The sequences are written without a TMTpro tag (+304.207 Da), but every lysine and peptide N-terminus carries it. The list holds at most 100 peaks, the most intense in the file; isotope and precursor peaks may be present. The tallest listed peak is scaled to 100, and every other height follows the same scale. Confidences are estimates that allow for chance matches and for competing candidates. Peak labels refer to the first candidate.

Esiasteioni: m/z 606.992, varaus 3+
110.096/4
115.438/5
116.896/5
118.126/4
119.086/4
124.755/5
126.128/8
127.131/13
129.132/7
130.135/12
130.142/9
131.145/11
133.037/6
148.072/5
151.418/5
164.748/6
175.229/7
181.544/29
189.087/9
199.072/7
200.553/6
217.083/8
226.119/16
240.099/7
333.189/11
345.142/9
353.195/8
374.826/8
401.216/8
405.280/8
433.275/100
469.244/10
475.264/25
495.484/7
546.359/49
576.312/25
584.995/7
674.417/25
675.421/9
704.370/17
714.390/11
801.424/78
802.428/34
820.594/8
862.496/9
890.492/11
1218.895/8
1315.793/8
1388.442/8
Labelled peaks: 333.19 = y(3); 475.26 = y(5); 576.31 = y(6); 704.37 = y(7); 801.42 = y(8); 401.22 = y(8)++; 433.28 = b(1); 546.36 = b(2); 674.42 = b(3); 890.49 = b(5); 405.28 = a(1); 862.50 = a(5); 189.09 = int. SE-CO; 199.07 = int. SE-H2O; 217.08 = int. SE; 226.12 = int. QP; 345.14 = int. QSE; 469.24 = int. PQTAA; 126.13 = reporter ion; 127.13 = reporter ion; 129.13 = reporter ion; 130.14 = reporter ion; 130.14 = reporter ion; 131.15 = reporter ion; 675.42 = b(3) 13C; 802.43 = y(8) 13C
Peptide: QLQSEQPQTAAARS
Confidence: high
Elemental formula: C69[13C]7H128N22[15N]2O27 | Calculated monoisotopic mass: 1817.9556 Da | Backbone bonds with an ion: 9 of 13 | Species: Mus musculus | Precursor neutral mass: 1817.954 Da | Residues whose order the peaks leave open: S4-E5, A12-S14

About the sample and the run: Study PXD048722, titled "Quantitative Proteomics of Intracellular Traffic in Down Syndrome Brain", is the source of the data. In terms of species, the sample is from Mus musculus. The sample: strain: Ts65Dn x B6C3F1 offspring; material: cerebral cortex synaptic fraction; extract: Triton-insoluble synaptic fraction. The peptides come from proteins digested with trypsin. Instrument | Orbitrap Fusion.